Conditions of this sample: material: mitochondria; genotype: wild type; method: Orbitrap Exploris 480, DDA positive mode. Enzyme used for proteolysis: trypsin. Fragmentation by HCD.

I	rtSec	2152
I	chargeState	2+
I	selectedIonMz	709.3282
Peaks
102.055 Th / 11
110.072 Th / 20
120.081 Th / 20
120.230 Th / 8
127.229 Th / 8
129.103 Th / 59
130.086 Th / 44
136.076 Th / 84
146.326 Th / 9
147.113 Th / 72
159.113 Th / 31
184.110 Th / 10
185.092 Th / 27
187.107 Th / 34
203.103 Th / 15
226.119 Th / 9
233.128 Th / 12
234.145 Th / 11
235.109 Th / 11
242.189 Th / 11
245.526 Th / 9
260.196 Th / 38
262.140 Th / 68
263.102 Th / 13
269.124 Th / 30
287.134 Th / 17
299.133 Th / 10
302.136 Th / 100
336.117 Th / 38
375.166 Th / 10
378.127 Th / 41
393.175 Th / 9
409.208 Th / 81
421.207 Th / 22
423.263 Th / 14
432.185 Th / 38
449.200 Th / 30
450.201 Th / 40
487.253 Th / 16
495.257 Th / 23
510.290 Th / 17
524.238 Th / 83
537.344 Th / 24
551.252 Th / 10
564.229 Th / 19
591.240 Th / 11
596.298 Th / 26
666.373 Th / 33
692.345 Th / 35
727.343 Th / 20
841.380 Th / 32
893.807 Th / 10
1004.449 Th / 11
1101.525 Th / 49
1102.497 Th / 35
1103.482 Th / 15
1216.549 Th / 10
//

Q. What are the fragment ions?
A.
ion	m/z
y1+ +K	147.113
y4+ +SNF	495.257
y5+ +T	596.298
y6+ +M	727.343
y7+ +N	841.380
y8+ +Y	1004.449
y9+ +P	1101.525
y9++	551.252
b2+ +TT	203.103
y1-H2O+	129.103
y1-NH3+	130.086
b2-H2O+	185.092
b3-H2O+	299.133
internal-NPY	375.166
immonium F	120.081
immonium Y	136.076

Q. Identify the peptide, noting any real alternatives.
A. TTNPYNMTSNFK - 0.99